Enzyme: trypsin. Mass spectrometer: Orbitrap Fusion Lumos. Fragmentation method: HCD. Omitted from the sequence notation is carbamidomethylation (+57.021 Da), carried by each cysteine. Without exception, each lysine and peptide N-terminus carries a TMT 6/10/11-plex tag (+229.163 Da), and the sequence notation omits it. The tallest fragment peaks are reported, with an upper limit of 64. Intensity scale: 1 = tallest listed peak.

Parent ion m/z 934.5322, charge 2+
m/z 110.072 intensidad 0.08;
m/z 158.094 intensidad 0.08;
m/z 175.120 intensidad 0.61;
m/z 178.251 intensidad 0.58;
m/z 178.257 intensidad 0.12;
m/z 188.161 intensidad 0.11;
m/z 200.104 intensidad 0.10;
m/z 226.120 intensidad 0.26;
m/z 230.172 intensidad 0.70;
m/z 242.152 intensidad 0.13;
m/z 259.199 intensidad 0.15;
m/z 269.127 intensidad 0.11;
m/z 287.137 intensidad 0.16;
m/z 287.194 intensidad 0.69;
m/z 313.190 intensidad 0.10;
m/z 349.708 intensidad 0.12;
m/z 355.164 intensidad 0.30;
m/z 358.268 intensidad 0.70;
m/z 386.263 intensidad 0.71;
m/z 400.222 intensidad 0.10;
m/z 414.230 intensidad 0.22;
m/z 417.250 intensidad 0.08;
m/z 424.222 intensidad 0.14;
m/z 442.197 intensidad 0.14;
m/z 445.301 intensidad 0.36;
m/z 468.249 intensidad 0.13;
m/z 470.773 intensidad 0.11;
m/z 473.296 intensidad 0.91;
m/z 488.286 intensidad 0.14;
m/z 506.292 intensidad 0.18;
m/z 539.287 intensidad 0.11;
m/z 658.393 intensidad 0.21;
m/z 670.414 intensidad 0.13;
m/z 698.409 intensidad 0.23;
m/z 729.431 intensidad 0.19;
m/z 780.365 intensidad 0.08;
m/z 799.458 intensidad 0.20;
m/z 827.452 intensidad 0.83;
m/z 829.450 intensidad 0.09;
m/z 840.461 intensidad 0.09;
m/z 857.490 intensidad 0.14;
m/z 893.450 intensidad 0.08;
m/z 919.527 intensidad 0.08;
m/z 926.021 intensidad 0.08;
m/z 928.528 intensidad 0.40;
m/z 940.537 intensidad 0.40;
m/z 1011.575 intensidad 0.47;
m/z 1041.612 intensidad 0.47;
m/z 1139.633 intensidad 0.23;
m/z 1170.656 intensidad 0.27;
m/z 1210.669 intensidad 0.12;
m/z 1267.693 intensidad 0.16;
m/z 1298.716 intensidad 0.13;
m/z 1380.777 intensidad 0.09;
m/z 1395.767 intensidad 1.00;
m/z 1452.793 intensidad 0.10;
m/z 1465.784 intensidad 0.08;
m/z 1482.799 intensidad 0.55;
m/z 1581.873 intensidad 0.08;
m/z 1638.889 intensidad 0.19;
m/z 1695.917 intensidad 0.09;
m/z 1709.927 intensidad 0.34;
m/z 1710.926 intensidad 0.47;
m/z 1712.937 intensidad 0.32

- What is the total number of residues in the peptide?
  Number of residues: 16.

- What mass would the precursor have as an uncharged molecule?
  A neutral mass of 1867.050 Da follows from (m/z − 1.00728) × 2.

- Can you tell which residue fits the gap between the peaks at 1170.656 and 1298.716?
  The spacing of 128.060 matches glutamine (Q), whose residue mass is 128.059.

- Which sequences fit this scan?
  GVSPQELAQAGLALER (0.99)

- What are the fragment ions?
  158.094 → y1-NH3
175.120 → y1
200.104 → internal-AQ
226.120 → internal-PQ
230.172 → intact tag
242.152 → internal-AGL
259.199 → a1
287.137 → y2-NH3
287.194 → b1
313.190 → internal-LAQ
355.164 → internal-PQE
358.268 → a2
386.263 → b2
400.222 → y3-NH3
417.250 → y3
442.197 → internal-SPQE
445.301 → a3
468.249 → internal-PQEL
473.296 → b3
488.286 → y4
539.287 → internal-PQELA
658.393 → y6
670.414 → a5
698.409 → b5
729.431 → y7
799.458 → a6
827.452 → b6
840.461 → y8-NH3
857.490 → y8
926.021 → precursor-NH3^2+
928.528 → y9
940.537 → b7
1011.575 → b8
1041.612 → y10
1139.633 → b9
1170.656 → y11
1210.669 → b10
1267.693 → b11
1298.716 → y12
1380.777 → b12
1395.767 → y13
1465.784 → y14-NH3
1482.799 → y14
1581.873 → y15

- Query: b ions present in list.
  b1, b2, b3, b5, b6, b7, b8, b9, b10, b11 and b12.

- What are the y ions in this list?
  y1, y3, y4, y6, y7, y8, y9, y10, y11, y12, y13, y14 and y15.